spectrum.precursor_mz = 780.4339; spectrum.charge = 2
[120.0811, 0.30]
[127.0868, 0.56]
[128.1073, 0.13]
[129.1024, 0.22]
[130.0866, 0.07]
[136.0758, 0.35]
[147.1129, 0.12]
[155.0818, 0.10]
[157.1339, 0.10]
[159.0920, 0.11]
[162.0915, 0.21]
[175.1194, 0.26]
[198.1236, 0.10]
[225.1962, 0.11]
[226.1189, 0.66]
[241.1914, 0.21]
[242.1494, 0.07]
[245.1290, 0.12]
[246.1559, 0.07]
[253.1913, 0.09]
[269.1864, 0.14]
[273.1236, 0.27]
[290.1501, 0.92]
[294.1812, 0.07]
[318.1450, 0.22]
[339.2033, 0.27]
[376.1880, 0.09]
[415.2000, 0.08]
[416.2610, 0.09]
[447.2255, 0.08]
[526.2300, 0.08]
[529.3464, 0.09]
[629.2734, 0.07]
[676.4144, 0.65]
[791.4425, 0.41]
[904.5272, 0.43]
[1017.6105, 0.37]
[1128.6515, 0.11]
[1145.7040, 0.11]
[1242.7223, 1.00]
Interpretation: [Delta:H(2)C(2)]-QYPQLIDFLAVAR
Reliability: 90%
Precursor mass error: +1.6 ppm | Bond coverage: 11 of 12 | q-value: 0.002 | Organism: Treponema denticola | Order not shown by the fragments: A10-V11
Annotated peaks: 120.08 [F immonium], 127.09 [a1+], 136.08 [Y immonium], 155.08 [b1+], 175.12 [y1+], 198.12 [int. PQ-CO], 226.12 [int. PQ], 242.15 [int. QL], 246.16 [y2+], 290.15 [a2+], 318.15 [b2+], 339.20 [int. PQL], 376.19 [int. IDF], 415.20 [b3+], 416.26 [y4+], 447.23 [int. DFLA], 526.23 [b4-NH3+], 529.35 [y5+], 676.41 [y6+], 791.44 [y7+], 904.53 [y8+], 1017.61 [y9+], 1128.65 [y10-NH3+], 1242.72 [y11+]

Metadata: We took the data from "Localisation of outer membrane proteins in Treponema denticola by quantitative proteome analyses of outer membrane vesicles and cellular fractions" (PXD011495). Source species: Treponema denticola ATCC 35405. Enzymatic digestion was performed using trypsin. Instrument = Q Exactive; fragmentation = HCD.